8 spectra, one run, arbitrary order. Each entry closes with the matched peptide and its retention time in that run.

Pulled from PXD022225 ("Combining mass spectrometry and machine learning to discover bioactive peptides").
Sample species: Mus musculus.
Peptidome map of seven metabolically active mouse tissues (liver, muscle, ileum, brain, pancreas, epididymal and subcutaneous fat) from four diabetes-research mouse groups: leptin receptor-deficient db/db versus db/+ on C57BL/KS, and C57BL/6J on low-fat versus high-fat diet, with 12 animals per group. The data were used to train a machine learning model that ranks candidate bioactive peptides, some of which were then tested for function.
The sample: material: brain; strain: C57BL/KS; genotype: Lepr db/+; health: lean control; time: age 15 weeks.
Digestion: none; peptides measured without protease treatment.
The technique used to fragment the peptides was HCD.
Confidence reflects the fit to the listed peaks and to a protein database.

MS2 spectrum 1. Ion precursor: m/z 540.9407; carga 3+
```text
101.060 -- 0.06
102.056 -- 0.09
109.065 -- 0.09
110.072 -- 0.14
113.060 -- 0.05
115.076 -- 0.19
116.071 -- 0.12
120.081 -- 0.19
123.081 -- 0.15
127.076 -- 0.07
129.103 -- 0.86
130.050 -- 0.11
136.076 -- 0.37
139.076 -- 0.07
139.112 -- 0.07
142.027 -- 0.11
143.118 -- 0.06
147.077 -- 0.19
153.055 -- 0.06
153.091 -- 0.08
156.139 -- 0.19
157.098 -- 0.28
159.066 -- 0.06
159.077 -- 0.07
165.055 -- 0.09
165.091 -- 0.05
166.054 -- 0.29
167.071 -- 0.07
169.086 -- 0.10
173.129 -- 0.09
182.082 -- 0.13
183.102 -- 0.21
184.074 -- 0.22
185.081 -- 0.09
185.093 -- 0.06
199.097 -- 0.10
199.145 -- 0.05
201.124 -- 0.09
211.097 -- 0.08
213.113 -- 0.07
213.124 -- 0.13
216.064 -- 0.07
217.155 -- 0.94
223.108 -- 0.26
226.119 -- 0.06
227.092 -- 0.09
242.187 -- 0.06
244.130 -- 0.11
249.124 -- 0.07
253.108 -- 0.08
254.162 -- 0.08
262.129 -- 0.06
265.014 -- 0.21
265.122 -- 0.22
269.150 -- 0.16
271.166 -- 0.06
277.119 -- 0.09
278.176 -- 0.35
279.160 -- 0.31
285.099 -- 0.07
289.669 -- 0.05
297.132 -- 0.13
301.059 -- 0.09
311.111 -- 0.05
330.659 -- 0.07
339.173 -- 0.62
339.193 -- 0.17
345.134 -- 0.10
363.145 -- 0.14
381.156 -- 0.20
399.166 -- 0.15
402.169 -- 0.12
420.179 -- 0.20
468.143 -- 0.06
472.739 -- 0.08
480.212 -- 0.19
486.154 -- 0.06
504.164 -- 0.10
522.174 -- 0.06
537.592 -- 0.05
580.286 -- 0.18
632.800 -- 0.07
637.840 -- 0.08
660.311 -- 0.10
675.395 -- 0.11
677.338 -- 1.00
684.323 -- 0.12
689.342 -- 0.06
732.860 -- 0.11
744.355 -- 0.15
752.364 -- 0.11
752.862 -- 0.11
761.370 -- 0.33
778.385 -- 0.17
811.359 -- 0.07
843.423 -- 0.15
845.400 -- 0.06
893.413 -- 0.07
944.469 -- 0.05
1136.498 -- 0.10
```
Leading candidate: VGSLKNEDTPNRQY - 99%
Annotated peaks: immonium E (102.056), a2+ (129.103), immonium Y (136.076), b2+ (157.098), y1+ (182.082), b3-H2O+ (226.119), b3+ (244.130), y5-NH3++ (330.659), y5++ (339.173), b9++ (472.739), y4+ (580.286), y10++ (632.800), y5-NH3+ (660.311), y5+ (677.338), y11++ (689.342), y12++ (732.860), y13-H2O++ (752.364), y13-NH3++ (752.862), y13++ (761.370), y6+ (778.385), b8+ (843.423), y7+ (893.413), b9+ (944.469), y9+ (1136.498)
tR = 20.6 min

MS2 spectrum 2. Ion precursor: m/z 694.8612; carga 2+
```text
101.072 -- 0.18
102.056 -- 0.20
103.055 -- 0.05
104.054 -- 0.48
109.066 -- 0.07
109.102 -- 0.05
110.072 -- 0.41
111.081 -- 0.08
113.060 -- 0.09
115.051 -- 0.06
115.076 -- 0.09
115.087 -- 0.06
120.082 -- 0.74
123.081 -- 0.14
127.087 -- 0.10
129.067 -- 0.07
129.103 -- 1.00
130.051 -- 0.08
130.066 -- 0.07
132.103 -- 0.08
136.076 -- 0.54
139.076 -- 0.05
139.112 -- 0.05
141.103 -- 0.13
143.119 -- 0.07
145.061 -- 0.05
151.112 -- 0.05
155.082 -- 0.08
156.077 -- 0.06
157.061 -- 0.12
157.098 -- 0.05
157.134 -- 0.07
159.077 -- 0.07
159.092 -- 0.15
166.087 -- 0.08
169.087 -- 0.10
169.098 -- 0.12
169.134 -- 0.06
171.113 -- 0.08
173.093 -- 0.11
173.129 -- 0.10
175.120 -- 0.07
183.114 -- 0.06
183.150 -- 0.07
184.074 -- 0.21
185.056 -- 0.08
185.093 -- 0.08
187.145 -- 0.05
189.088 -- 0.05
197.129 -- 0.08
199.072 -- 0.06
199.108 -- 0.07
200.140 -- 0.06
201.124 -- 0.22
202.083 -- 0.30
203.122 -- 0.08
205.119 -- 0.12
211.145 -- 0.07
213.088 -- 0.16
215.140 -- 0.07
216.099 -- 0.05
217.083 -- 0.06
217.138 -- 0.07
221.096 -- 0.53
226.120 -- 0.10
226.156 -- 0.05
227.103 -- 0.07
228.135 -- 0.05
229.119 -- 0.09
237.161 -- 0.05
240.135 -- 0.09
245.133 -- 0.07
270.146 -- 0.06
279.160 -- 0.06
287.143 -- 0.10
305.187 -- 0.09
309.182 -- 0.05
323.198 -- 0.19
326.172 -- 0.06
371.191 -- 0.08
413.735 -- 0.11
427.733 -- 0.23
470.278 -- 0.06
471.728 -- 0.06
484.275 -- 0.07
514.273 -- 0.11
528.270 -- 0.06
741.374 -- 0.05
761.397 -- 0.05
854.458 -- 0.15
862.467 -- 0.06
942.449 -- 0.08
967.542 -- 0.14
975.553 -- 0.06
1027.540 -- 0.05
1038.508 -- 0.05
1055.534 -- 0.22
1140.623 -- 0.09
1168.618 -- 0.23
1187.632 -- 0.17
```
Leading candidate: SNPDLMRQLIMA - 99%
Annotated peaks: immonium Q (101.072), immonium M (104.054), b2-H2O+ (184.074), b2-NH3+ (185.056), b2+ (202.083), y2+ (221.096), internal-PDL (326.172), b8++ (471.728), b9++ (528.270), internal-PDLMRQ (741.374), y7+ (862.467), b8+ (942.449), y8+ (975.553), a9+ (1027.540), b9-NH3+ (1038.508), b9+ (1055.534), a10+ (1140.623), b10+ (1168.618), y10+ (1187.632)
tR = 77.3 min

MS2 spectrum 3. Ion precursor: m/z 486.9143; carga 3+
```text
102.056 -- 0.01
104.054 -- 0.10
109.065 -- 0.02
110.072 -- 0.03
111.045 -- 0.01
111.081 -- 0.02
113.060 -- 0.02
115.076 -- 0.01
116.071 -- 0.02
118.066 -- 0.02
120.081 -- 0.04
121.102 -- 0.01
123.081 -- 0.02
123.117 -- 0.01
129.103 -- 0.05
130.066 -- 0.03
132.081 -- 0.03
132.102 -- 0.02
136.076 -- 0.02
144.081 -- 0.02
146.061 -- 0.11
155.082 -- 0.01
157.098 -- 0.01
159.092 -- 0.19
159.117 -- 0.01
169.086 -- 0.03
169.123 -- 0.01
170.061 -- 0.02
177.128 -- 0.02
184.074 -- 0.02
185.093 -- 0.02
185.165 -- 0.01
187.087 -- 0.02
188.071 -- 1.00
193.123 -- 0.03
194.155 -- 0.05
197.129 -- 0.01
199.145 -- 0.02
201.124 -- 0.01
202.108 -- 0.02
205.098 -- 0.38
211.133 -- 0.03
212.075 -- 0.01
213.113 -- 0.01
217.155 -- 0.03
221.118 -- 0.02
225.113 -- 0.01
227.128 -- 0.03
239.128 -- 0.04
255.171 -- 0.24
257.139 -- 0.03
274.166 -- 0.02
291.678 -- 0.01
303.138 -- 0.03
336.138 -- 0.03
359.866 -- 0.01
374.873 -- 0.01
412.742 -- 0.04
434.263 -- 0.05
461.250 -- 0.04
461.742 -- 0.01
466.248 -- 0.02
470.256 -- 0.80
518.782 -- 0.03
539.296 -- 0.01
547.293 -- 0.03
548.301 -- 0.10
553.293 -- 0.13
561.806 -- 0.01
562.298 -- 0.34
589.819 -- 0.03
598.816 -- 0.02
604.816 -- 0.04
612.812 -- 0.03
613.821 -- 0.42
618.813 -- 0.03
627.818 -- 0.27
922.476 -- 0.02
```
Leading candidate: APRTRLEDPSMW - 99%
Annotated peaks: immonium E (102.056), immonium M (104.054), internal-PS-CO (157.098), immonium W (159.092), internal-PS (185.093), y1-H2O+ (187.087), y1+ (205.098), b5++ (291.678), y2+ (336.138), b7++ (412.742), b8-H2O++ (461.250), b8-NH3++ (461.742), b8++ (470.256), b9++ (518.782), b10-H2O++ (553.293), b10++ (562.298), b11-H2O++ (618.813), b11++ (627.818), b8-NH3+ (922.476)
tR = 47.3 min

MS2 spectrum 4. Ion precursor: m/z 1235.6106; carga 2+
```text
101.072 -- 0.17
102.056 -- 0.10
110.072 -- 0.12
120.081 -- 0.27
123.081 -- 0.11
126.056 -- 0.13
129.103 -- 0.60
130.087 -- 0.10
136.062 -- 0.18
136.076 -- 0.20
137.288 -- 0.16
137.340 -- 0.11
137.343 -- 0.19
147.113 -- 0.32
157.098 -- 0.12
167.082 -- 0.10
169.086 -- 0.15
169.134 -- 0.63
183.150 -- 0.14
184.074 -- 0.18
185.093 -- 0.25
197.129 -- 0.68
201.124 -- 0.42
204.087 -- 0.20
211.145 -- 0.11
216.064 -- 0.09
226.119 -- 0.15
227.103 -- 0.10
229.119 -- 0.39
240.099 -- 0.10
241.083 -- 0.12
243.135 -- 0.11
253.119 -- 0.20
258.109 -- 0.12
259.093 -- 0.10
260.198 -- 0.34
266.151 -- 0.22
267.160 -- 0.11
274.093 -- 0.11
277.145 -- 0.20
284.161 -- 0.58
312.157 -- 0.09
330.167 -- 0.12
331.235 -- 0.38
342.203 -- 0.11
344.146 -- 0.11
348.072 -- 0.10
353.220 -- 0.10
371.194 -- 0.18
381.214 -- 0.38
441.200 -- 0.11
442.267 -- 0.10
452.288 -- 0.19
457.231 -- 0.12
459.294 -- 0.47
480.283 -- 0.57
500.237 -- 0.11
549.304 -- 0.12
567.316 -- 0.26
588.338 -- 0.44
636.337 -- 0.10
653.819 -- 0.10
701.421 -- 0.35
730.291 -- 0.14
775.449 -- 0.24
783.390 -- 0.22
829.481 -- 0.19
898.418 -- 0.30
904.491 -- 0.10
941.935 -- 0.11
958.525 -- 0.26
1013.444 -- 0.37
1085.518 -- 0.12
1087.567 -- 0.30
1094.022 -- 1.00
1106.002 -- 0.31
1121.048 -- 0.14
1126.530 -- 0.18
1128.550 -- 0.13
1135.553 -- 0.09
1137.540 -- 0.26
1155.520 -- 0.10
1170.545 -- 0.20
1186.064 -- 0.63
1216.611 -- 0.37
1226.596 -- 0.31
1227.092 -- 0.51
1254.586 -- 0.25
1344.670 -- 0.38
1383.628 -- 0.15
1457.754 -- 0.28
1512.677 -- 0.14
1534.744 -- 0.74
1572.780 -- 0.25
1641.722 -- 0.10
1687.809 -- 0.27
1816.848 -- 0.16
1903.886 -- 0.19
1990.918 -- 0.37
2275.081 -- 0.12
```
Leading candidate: VPSPVSSEDDLQEEEQLEQAIK - 99%
Annotated peaks: immonium Q (101.072), immonium E (102.056), y1-H2O+ (129.103), y1-NH3+ (130.087), y1+ (147.113), internal-PS-CO (157.098), internal-PS-H2O (167.082), a2+ (169.134), internal-PS (185.093), b2+ (197.129), internal-DL-CO (201.124), internal-DL (229.119), internal-QE-H2O (240.099), internal-EE-H2O (241.083), internal-LE (243.135), internal-QE (258.109), internal-EE (259.093), y2+ (260.198), b3-H2O+ (266.151), b3+ (284.161), y3+ (331.235), internal-DDL (344.146), a4+ (353.220), internal-LQE (371.194), b4+ (381.214), y4-NH3+ (442.267), a5+ (452.288), y4+ (459.294), b5+ (480.283), internal-LQEE (500.237), b6-H2O+ (549.304), b6+ (567.316), y5+ (588.338), b7-H2O+ (636.337), y6+ (701.421), b8+ (783.390), y7+ (829.481), b9+ (898.418), y8+ (958.525), b10+ (1013.444), y19-NH3++ (1085.518), y9+ (1087.567), y19++ (1094.022), b11+ (1126.530), y20++ (1137.540), y21++ (1186.064), y10+ (1216.611), precursor-H2O++ (1226.596), precursor-NH3++ (1227.092), b12+ (1254.586), y11+ (1344.670), b13+ (1383.628), y12+ (1457.754), b14+ (1512.677), y13+ (1572.780), b15+ (1641.722), y14+ (1687.809), y15+ (1816.848), y16+ (1903.886), y17+ (1990.918)
tR = 74.9 min

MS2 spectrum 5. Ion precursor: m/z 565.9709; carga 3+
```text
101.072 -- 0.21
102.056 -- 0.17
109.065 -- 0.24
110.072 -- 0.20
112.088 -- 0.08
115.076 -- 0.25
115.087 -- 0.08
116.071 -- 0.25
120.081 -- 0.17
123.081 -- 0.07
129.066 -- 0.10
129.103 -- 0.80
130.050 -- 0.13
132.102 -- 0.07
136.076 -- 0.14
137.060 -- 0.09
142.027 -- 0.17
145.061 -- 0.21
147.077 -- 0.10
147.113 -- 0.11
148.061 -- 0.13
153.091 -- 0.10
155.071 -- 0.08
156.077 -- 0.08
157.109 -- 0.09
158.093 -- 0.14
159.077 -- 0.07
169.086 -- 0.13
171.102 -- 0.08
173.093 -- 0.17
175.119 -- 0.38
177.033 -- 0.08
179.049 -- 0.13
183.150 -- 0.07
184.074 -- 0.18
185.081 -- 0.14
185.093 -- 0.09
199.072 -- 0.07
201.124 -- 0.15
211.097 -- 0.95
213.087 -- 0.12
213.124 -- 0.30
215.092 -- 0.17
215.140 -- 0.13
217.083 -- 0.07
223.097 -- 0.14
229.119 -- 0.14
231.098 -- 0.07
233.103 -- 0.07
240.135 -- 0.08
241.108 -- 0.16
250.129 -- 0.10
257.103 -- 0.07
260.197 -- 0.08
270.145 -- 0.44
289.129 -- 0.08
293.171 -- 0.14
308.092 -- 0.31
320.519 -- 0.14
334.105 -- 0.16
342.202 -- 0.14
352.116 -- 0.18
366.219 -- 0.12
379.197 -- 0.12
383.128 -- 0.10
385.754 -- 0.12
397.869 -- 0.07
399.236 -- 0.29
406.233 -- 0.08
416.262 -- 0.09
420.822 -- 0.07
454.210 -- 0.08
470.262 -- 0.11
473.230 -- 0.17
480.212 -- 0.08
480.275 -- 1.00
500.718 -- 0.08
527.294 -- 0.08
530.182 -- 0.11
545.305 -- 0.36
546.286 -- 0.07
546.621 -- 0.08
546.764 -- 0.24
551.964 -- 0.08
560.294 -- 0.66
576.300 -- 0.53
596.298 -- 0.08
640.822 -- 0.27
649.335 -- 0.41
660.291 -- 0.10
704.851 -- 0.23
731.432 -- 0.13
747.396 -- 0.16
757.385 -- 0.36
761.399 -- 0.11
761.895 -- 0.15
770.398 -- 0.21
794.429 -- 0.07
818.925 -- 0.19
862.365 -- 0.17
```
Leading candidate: RLEQRQQPDEQLR - 99%
Annotated peaks: immonium Q (101.072), immonium E (102.056), immonium R-NH3 (112.088), y1-H2O+ (157.109), y1-NH3+ (158.093), y1+ (175.119), b5++ (342.202), y6++ (379.197), b3+ (399.236), b6++ (406.233), y3+ (416.262), b7++ (470.262), b4+ (527.294), y4+ (545.305), precursor-NH3+++ (560.294), b9++ (576.300), b10++ (640.822), y10++ (649.335), b11++ (704.851), y6+ (757.385), b12++ (761.399), b12++ iso1 (761.895), y12++ (770.398), b6-NH3+ (794.429)
tR = 14.0 min

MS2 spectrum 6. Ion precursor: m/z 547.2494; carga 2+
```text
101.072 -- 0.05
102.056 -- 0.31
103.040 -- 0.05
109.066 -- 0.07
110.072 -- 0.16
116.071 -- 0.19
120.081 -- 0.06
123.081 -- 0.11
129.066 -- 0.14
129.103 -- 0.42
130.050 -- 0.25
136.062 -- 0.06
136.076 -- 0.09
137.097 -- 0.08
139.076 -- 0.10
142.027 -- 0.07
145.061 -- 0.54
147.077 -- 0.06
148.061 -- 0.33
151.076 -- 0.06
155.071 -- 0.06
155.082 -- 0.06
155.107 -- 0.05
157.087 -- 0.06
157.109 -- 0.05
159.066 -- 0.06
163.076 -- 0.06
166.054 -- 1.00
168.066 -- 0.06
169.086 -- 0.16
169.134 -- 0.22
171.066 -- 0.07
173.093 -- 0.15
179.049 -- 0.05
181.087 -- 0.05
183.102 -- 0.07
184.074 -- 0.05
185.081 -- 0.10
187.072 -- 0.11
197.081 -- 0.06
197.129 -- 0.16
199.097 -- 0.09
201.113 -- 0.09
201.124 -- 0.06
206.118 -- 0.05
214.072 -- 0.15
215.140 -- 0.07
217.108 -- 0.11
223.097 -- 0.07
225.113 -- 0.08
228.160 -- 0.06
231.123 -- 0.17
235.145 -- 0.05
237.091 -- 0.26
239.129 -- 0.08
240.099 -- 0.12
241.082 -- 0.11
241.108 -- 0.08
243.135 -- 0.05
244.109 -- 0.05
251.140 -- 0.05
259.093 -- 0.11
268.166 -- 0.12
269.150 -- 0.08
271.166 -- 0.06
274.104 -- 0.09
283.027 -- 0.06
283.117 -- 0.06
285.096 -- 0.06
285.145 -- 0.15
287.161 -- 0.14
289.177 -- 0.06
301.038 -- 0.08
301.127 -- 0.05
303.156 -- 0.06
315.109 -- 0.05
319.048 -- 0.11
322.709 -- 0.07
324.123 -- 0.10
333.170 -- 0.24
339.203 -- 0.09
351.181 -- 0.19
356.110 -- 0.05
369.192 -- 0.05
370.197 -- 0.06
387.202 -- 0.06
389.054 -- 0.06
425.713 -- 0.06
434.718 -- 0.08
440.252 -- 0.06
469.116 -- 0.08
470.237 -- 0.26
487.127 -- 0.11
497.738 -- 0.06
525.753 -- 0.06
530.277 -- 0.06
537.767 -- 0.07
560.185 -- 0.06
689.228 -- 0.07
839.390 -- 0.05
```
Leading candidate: PVAATNSESAM(ox) - 99%
Annotated peaks: immonium E (102.056), y1+ (166.054), a2+ (169.134), y2-CH4SO+ (173.093), b2+ (197.129), y2+ (237.091), b3+ (268.166), y3+ (324.123), b4+ (339.203), b5+ (440.252), b9-H2O+ (839.390)
tR = 10.6 min

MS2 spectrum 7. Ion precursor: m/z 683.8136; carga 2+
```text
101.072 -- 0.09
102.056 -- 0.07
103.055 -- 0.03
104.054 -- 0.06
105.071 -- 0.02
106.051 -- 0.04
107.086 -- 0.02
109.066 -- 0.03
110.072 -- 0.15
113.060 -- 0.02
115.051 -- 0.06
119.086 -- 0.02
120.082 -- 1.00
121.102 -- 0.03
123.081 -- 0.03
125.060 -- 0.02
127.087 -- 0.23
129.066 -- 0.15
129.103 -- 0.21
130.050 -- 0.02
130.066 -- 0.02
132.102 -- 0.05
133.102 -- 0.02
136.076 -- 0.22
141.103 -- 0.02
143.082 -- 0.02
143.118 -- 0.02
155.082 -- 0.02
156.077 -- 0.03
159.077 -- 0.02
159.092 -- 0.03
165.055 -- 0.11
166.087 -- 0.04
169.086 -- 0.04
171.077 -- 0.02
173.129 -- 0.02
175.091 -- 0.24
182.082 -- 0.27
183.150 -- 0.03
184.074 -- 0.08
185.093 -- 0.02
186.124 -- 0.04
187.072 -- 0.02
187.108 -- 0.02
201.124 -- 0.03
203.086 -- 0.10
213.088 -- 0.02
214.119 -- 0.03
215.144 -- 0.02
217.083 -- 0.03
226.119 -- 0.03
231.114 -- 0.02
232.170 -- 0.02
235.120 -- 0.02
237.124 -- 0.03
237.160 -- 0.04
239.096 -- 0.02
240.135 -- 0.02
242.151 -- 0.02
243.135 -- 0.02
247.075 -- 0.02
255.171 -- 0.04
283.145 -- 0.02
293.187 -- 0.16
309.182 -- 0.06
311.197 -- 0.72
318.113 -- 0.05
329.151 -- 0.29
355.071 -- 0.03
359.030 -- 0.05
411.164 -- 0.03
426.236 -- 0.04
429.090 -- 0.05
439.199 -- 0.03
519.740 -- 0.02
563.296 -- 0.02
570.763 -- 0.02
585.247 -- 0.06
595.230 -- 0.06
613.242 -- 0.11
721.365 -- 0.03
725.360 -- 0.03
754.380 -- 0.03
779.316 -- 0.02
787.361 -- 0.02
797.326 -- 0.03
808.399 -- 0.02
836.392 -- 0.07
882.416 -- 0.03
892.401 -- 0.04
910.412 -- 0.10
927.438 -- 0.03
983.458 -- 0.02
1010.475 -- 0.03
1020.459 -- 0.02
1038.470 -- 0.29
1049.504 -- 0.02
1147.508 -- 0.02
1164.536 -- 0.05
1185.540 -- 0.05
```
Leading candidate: AMDASHPSLQFY - 99%
Annotated peaks: immonium Q (101.072), immonium M (104.054), immonium H (110.072), immonium F (120.082), immonium Y (136.076), internal-AS (159.077), internal-SL-CO (173.129), a2+ (175.091), y1+ (182.082), internal-PS (185.093), internal-DA (187.072), internal-SL (201.124), b2+ (203.086), internal-HP (235.120), internal-LQ (242.151), internal-MD (247.075), b3+ (318.113), y2+ (329.151), internal-DASH (411.164), internal-PSLQ (426.236), y3-H2O+ (439.199), b10++ (519.740), a6+ (585.247), b6-H2O+ (595.230), b6+ (613.242), y6+ (754.380), b8-H2O+ (779.316), b8+ (797.326), a9+ (882.416), b9-H2O+ (892.401), b9+ (910.412), a10+ (1010.475), b10-H2O+ (1020.459), b10+ (1038.470), y9+ (1049.504), y10-NH3+ (1147.508), y10+ (1164.536), b11+ (1185.540)
tR = 60.7 min

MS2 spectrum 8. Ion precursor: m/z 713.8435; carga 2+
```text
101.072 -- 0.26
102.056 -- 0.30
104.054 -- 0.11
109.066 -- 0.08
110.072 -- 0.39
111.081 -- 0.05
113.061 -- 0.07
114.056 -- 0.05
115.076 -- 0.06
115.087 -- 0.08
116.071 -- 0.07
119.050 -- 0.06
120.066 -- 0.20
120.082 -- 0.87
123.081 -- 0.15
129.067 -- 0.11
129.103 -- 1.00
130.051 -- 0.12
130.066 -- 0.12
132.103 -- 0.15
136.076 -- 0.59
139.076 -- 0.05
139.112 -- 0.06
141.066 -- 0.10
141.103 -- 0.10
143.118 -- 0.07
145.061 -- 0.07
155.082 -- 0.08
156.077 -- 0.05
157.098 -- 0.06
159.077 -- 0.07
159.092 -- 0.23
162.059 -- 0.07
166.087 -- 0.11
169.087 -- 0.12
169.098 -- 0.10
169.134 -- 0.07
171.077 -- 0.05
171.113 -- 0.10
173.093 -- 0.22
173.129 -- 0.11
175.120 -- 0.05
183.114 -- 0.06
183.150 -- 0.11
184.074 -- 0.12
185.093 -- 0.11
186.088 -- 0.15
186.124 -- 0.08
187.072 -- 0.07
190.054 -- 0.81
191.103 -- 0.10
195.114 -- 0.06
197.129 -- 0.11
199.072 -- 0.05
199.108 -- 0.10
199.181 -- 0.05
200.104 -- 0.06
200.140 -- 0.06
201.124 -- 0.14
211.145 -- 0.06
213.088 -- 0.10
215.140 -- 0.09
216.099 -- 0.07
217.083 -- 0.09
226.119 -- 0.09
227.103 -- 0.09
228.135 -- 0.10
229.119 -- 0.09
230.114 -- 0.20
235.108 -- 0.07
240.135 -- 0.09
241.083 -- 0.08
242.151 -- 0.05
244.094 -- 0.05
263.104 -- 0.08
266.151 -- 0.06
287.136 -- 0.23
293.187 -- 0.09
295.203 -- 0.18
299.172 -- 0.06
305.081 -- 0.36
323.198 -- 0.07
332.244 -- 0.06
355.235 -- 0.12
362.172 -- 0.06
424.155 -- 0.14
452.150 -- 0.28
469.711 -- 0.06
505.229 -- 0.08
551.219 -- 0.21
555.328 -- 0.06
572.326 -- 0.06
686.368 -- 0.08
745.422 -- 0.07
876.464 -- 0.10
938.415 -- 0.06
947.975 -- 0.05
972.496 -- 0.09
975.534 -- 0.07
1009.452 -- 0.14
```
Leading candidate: (ac)-M(ox)DFVMKQALGGAT - 99%
Annotated peaks: immonium Q (101.072), y1-H2O+ (102.056), immonium M (104.054), y1+ (120.066), immonium F (120.082), a1+ (162.059), y2-H2O+ (173.093), internal-GGA (186.088), b1+ (190.054), y2+ (191.103), internal-LGG (228.135), y3-H2O+ (230.114), b2-CH4SO+ (241.083), internal-ALG (242.151), y4-H2O+ (287.136), internal-ALGG (299.172), b2+ (305.081), internal-DFV (362.172), a3+ (424.155), b3+ (452.150), b7++ (469.711), b8++ (505.229), b4+ (551.219), y8+ (745.422), y9+ (876.464), b7+ (938.415), y10+ (975.534), b8+ (1009.452)
tR = 75.3 min